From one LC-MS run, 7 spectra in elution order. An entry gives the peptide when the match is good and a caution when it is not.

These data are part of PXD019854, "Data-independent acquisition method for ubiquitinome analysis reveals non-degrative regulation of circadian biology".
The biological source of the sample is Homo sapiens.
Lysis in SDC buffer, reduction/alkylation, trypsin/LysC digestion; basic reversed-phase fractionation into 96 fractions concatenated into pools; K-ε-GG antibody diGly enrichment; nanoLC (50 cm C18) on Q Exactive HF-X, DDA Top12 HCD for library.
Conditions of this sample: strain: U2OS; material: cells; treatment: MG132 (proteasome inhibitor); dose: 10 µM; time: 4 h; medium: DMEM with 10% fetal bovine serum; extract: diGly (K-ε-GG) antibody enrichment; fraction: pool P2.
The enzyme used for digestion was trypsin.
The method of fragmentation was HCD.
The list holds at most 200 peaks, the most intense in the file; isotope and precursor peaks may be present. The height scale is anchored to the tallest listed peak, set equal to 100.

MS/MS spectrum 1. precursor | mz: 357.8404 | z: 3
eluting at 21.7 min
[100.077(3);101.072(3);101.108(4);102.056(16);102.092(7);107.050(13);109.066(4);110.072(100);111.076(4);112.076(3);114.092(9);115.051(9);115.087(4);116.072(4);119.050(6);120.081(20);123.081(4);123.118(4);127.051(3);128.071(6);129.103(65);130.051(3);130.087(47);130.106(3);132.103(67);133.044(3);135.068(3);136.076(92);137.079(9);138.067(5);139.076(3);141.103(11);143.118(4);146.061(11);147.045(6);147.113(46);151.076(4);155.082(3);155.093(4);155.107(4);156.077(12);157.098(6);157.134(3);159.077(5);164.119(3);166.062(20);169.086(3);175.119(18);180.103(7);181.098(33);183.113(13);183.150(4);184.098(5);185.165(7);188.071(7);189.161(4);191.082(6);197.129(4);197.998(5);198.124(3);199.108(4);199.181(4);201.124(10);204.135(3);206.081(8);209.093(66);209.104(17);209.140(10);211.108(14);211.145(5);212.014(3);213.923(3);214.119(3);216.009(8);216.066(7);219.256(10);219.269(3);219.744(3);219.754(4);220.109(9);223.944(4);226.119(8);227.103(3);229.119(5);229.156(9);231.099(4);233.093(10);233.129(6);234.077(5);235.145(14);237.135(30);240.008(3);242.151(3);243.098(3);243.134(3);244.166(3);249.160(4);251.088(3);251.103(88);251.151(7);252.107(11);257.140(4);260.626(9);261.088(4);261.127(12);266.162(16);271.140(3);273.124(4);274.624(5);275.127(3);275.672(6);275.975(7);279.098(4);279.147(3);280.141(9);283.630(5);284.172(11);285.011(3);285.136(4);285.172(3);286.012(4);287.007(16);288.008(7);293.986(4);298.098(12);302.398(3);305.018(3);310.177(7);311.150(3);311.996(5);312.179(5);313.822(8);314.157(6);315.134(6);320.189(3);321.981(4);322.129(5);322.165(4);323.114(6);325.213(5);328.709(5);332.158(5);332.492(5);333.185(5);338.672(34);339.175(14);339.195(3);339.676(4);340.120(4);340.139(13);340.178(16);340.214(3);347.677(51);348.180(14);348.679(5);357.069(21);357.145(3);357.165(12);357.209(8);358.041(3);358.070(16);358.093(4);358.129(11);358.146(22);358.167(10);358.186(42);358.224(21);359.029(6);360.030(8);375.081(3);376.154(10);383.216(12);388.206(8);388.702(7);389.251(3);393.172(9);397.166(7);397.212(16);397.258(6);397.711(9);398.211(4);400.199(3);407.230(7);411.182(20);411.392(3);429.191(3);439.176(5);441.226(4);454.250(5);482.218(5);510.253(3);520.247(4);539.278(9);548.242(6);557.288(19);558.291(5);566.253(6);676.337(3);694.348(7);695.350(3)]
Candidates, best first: {"DYVHC[Carbamidomethyl]LHK": "98%"}
Precursor mass error: +2.4 ppm; Bonds covered: 6 of 7; Protein match: Integrator complex subunit 1 (INTS1, Q8N201); Species: Homo sapiens
Identified fragments:
101.108,immonium K
110.072,immonium H
111.076,immonium H 13C
129.103,y1-H2O
130.087,y1-NH3
130.106,y1-H2O 13C
133.044,immonium C(cam)
136.076,immonium Y
137.079,immonium Y 13C
147.113,y1
251.103,a2
252.107,a2 13C
261.088,b2-H2O
266.162,y2-H2O
279.098,b2
279.147,y4 2+
284.172,y2
347.677,y5 2+
348.180,y5 2+ 13C
348.679,y5 2+ 13C2
388.702,y6-NH3 2+
397.166,int. VHC[Carbamidomethyl]
397.212,y6 2+
397.258,y3
397.711,y6 2+ 13C
398.211,y6 2+ 13C2
400.199,int. YVH
411.182,int. HC[Carbamidomethyl]L
510.253,int. VHC[Carbamidomethyl]L
539.278,y4-H2O
548.242,int. HC[Carbamidomethyl]LH
557.288,y4
558.291,y4 13C
694.348,y5
695.350,y5 13C

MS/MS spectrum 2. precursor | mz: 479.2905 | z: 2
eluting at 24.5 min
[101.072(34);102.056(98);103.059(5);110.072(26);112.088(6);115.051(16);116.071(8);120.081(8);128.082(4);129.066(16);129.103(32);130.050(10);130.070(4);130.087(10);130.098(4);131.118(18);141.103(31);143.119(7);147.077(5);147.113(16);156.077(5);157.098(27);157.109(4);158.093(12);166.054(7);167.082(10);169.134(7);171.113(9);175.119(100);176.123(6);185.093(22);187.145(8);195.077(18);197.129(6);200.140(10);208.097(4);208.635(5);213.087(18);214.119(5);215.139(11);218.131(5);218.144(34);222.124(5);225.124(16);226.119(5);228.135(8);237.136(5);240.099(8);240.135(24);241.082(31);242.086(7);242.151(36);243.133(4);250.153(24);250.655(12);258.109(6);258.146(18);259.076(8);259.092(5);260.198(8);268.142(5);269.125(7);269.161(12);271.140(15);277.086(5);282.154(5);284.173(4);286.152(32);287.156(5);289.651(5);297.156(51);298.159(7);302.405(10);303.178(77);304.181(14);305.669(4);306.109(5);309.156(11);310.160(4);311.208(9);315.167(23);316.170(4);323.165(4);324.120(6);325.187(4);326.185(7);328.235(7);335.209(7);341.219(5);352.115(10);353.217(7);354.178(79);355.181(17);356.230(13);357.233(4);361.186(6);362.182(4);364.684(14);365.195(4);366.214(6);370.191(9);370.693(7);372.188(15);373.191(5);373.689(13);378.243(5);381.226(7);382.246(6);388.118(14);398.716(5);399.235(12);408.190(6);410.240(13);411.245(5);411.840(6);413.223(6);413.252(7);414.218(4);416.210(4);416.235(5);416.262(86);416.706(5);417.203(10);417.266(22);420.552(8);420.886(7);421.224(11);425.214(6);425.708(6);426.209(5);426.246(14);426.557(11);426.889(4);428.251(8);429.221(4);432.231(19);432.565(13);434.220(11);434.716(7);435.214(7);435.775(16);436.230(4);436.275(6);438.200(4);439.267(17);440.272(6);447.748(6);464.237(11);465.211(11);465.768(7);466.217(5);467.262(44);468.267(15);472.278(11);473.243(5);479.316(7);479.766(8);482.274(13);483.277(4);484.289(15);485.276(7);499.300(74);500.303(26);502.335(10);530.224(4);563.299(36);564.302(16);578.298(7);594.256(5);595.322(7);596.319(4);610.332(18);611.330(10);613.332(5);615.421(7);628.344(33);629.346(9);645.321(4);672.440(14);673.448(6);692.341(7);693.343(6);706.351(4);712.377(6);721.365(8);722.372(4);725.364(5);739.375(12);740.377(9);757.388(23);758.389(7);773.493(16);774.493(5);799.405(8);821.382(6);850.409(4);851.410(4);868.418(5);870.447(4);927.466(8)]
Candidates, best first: {"SPTGLK[GG]LK": "90%"}
Precursor mass error: +1.0 ppm; Bonds covered: 7 of 7; Protein match: Zinc finger protein 75A (ZNF75A, Q96N20); Species: Homo sapiens
Identified fragments:
129.103,y1-H2O
130.087,y1-NH3
147.113,y1
157.098,a2
167.082,b2-H2O
185.093,b2
258.146,a3
260.198,y2
378.243,y6-H2O 2+
435.775,y7 2+
436.275,y7 2+ 13C
502.335,y3
615.421,y4
672.440,y5
673.448,y5 13C
773.493,y6
774.493,y6 13C

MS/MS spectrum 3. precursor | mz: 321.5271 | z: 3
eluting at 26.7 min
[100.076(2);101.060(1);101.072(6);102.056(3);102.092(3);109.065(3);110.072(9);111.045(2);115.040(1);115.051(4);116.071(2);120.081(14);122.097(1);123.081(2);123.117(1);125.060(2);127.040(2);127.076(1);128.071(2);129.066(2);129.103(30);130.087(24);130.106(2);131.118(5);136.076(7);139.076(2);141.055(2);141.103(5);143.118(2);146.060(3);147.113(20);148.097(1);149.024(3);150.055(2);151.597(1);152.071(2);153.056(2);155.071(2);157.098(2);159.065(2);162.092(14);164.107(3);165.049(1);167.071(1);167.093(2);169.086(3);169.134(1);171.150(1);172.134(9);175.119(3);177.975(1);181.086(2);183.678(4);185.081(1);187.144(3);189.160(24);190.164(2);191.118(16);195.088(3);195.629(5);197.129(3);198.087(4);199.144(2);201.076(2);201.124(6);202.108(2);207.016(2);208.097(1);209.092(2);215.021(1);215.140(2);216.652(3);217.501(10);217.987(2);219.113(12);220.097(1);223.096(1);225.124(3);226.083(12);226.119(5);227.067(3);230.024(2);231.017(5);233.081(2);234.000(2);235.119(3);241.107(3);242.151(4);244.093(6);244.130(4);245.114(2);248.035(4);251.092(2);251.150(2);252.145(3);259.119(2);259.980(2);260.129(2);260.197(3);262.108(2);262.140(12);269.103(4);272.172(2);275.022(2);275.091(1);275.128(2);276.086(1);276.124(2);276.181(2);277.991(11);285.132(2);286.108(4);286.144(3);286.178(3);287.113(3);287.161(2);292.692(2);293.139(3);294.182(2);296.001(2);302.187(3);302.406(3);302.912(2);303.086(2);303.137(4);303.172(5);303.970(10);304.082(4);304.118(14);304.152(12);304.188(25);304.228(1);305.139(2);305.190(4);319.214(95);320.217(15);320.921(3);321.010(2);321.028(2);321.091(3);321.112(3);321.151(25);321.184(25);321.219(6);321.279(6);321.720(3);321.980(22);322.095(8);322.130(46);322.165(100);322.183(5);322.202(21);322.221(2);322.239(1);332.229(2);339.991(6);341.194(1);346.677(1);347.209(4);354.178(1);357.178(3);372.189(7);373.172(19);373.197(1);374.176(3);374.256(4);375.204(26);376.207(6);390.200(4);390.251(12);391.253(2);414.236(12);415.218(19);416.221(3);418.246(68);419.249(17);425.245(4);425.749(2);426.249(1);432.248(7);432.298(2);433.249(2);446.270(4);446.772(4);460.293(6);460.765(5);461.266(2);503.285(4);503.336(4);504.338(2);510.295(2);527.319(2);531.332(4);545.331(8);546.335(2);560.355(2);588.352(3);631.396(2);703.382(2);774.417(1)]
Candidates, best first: {"AFKINELK": "70%", "none of these": "30%"}
Identified fragments:
102.056,immonium E
120.081,immonium F
129.103,y1-H2O
130.087,y1-NH3
130.106,y1-H2O 13C
147.113,y1
191.118,a2
219.113,b2
252.145,y4 2+
260.197,y2
319.214,a3
320.217,a3 13C
347.209,b3
357.178,int. INE
432.298,a4
446.270,y7 2+
446.772,y7 2+ 13C
460.293,b4
503.285,y4
703.382,b6

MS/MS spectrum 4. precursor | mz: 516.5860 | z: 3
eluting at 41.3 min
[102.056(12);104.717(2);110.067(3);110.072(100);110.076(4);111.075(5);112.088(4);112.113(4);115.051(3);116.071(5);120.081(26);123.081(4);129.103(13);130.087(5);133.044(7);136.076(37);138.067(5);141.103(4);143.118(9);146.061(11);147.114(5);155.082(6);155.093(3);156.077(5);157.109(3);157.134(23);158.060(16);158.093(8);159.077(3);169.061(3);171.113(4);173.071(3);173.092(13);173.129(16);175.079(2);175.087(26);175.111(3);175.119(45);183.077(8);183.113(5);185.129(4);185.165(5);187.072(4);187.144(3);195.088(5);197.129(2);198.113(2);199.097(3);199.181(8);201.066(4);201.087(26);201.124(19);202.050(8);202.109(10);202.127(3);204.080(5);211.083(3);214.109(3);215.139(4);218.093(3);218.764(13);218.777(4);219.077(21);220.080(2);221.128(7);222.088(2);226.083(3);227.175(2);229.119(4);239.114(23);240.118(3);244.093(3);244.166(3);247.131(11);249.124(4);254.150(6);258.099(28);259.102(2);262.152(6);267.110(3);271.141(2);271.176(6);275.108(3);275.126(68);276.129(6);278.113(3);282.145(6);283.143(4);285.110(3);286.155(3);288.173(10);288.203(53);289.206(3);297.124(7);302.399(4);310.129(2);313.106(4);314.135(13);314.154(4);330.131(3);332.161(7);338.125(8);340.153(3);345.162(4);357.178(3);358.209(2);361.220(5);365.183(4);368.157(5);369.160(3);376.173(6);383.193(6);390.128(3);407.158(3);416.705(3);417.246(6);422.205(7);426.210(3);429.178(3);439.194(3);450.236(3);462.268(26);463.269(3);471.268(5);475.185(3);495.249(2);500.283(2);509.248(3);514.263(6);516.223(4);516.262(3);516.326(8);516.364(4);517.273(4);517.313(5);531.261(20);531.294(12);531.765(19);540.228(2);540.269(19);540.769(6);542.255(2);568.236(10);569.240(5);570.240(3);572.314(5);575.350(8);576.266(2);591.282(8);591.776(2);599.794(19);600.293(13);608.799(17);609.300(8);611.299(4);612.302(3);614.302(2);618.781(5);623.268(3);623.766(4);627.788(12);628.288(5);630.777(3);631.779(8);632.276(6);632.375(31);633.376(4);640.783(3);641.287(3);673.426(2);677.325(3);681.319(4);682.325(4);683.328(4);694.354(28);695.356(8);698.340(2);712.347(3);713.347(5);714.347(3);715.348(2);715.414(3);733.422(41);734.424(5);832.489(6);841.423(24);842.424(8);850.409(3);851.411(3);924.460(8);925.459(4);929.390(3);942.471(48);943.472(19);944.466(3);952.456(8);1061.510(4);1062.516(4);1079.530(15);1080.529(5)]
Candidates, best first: unknown
A peptide near this m/z would explain some peaks: THEAEIVEGENHTYC[Carbamidomethyl]IR/4 at m/z 515.24, with y1 175.119, b2 239.114, y2 288.203, b3 368.157, b4 439.194, b5 568.236, y4 611.299, b6 681.319, y5 712.347

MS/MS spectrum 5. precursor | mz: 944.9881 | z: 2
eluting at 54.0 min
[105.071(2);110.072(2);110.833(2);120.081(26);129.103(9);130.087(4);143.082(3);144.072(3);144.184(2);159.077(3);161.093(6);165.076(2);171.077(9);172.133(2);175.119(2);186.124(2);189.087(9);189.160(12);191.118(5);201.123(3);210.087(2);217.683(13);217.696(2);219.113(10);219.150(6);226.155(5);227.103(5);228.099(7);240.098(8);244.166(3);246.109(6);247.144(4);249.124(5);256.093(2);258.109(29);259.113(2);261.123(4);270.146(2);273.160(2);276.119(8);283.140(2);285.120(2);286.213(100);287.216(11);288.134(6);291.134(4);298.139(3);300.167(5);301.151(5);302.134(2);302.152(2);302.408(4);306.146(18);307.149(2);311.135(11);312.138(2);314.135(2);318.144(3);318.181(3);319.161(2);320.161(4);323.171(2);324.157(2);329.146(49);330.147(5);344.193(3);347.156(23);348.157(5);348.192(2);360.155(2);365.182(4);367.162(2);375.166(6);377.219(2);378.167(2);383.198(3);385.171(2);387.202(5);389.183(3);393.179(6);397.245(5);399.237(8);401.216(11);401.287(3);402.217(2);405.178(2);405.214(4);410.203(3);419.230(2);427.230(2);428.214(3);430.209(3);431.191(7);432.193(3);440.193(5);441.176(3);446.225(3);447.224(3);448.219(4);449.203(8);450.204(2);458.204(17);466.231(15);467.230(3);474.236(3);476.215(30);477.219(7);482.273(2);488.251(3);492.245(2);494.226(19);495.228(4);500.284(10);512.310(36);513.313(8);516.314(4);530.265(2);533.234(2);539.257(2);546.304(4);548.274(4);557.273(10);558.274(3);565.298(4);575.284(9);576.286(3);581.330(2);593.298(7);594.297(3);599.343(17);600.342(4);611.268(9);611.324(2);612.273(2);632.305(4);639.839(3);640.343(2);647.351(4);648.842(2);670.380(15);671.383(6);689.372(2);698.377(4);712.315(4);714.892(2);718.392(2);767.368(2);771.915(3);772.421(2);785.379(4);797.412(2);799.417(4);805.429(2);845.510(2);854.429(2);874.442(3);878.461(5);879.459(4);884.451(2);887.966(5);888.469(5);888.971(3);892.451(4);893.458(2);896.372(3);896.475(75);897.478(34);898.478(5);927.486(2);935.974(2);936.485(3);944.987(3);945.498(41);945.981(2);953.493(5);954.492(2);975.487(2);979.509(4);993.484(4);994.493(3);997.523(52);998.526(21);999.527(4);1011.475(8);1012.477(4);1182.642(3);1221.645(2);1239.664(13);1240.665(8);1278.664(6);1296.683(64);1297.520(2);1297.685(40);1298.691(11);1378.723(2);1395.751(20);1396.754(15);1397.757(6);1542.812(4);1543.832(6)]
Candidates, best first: no peptide assigned

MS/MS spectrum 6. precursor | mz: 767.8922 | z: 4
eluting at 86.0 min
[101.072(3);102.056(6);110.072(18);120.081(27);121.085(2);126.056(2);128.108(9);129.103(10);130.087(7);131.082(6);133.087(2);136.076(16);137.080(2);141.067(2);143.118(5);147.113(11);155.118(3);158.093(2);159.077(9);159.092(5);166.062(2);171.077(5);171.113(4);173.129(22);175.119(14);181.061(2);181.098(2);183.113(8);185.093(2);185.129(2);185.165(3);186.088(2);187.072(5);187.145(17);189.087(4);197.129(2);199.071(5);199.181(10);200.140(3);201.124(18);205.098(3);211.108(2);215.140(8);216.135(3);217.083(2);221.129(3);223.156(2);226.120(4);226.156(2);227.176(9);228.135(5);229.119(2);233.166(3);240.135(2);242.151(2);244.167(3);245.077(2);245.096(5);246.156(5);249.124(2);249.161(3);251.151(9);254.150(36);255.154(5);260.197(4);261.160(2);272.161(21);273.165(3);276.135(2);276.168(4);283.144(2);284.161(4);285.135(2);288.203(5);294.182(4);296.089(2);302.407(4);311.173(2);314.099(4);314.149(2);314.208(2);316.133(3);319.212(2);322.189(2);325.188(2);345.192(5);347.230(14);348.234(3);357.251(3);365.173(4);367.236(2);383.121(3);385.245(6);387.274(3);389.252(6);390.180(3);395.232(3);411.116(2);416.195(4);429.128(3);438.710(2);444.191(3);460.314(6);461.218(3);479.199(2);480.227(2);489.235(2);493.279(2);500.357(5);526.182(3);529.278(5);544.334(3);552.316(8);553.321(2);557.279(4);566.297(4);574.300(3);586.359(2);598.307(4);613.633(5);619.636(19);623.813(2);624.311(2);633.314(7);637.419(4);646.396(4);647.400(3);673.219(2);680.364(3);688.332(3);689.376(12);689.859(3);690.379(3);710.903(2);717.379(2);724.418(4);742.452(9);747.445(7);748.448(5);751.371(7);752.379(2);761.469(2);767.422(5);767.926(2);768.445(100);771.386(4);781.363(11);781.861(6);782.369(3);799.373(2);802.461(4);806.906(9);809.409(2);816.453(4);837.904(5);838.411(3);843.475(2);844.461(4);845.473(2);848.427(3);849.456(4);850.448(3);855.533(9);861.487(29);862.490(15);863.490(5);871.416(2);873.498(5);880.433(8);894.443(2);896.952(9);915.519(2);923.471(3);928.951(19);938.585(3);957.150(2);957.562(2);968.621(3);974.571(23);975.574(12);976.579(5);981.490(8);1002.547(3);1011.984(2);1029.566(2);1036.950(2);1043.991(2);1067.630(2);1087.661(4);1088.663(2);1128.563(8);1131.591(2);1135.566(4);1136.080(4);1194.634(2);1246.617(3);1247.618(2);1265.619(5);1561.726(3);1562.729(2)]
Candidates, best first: unknown
A peptide near this m/z would explain some peaks: ESDDPM[Oxidation]AYIHFTAEGEVTFK/3 at m/z 768.35, with y1 147.113, b2 217.083, y2 294.182, y6 680.364, y7 809.409, y9 981.490, y10 1128.563, y11 1265.619

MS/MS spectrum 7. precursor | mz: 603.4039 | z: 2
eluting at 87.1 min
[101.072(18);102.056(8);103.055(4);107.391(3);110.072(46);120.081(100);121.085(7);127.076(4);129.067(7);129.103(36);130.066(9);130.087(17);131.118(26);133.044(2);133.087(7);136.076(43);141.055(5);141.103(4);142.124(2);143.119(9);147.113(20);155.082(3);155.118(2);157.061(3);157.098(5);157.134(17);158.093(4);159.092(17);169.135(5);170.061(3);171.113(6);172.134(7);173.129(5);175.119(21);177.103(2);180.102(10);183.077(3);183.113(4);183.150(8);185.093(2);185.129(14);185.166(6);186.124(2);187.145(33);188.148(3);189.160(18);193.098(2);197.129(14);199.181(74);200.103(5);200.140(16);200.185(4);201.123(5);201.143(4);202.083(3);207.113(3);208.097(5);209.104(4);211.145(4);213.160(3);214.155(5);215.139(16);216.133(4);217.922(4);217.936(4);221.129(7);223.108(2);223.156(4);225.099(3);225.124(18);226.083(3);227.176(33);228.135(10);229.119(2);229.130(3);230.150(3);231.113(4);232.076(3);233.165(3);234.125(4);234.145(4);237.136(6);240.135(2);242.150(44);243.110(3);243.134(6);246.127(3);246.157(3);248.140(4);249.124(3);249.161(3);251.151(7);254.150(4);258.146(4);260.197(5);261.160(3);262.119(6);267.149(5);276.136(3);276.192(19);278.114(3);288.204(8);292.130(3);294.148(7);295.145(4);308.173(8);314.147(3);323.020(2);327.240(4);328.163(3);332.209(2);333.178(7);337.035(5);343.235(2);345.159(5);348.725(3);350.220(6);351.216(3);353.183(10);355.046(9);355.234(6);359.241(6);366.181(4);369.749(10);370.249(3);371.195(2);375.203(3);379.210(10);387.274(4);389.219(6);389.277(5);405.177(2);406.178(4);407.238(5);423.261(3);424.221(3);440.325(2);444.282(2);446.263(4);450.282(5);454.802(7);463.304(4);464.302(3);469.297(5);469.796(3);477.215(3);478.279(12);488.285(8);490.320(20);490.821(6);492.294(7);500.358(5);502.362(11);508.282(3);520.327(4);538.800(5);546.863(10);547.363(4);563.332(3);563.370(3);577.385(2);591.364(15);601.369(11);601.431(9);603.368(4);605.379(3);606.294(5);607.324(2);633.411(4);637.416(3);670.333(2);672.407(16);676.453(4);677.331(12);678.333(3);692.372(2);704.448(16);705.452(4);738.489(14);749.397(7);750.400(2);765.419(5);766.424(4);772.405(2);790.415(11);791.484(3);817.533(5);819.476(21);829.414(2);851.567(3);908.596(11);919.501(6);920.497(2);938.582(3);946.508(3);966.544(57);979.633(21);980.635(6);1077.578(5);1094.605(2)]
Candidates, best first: no reliable match
A peptide near this m/z would explain some peaks: IQFFAIEIAR/2 at m/z 604.35, with y1 175.119, b2 242.150, y2 246.157, y3 359.241, b3 389.219, y4 488.285, y5 601.369, b5 607.324, y6 672.407, y7 819.476, y8 966.544, y9 1094.605